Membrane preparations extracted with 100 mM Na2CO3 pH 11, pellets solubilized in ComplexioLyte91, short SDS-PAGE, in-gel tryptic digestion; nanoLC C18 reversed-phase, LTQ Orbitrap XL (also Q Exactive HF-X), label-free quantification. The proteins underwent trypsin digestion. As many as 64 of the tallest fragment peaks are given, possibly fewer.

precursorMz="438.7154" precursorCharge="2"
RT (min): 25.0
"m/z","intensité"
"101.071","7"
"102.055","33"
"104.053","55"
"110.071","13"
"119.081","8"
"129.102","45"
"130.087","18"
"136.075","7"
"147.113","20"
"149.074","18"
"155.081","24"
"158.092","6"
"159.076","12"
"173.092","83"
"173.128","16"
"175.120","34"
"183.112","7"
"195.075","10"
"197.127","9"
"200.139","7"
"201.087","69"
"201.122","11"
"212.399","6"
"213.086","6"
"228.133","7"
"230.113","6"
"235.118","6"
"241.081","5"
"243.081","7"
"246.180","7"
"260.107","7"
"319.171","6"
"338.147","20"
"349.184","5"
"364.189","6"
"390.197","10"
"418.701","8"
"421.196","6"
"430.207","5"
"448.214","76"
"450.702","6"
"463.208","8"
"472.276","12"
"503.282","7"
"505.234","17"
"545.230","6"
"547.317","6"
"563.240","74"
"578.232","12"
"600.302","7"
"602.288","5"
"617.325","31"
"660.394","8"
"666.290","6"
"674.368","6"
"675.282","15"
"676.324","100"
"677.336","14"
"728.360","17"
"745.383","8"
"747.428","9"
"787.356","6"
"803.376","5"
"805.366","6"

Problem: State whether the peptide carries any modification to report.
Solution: No.

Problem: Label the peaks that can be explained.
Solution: imm. Q (101.071), imm. E (102.055), imm. M (104.053), y(1)-H2O (129.102), y(1)-NH3 (130.087), y(1) (147.113), b(2)-NH3 (243.081), b(2) (260.107), y(6)-H2O++ (364.189), y(3) (390.197), precursor-NH3++ (430.207), y(4) (503.282), y(5)-NH3 (600.302), y(5) (617.325), y(6)-NH3 (728.360), y(6) (745.383)

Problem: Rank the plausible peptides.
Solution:
1. MQNLNEK - firm
Probable second peptide in the scan: AELDGSER (2+), giving y(1) (175.120), b(2) (201.087), y(4) (448.214), y(5) (563.240), y(6) (676.324), y(7) (805.366)